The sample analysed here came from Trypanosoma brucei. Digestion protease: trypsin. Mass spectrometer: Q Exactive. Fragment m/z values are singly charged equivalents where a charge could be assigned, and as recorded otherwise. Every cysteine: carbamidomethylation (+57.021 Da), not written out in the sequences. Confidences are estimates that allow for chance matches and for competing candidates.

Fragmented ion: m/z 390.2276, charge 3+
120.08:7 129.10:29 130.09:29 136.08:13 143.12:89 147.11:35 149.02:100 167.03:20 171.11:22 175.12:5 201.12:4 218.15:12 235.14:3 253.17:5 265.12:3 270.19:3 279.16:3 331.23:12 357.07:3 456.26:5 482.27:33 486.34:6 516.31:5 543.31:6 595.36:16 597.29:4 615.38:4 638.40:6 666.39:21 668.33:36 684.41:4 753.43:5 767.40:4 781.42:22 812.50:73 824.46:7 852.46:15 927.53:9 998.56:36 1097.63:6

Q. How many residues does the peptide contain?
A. It has 11 residues.

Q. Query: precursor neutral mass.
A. 1167.661 Da. Working: subtract the proton mass 1.00728 from the m/z, then multiply by 3.

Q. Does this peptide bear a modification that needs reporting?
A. No reportable modification.

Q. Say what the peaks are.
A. y(1) 147.11 | y(2) 218.15 | y(3) 331.23 | y(5) 543.31 | y(7) 812.50 | y(8) 927.53 | y(9) 998.56 | y(10) 1097.63 | b(2) 171.11 | y(1)-H2O 129.10 | y(1)-NH3 130.09 | y(2)-NH3 201.12 | a(2) 143.12 | int(IR) 270.19 | int(ADIR) 456.26 | int(DIRP) 482.27

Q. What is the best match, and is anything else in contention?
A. AVADIRPDLAK (confidence 0.99)

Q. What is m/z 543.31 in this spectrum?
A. m/z 543.31 corresponds to y(5), i.e. the last 5 residues (PDLAK), charge 1+.

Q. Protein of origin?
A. 60S ribosomal protein L28, putative (Tb11.02.4050, Q385E9), residues 94 to 104.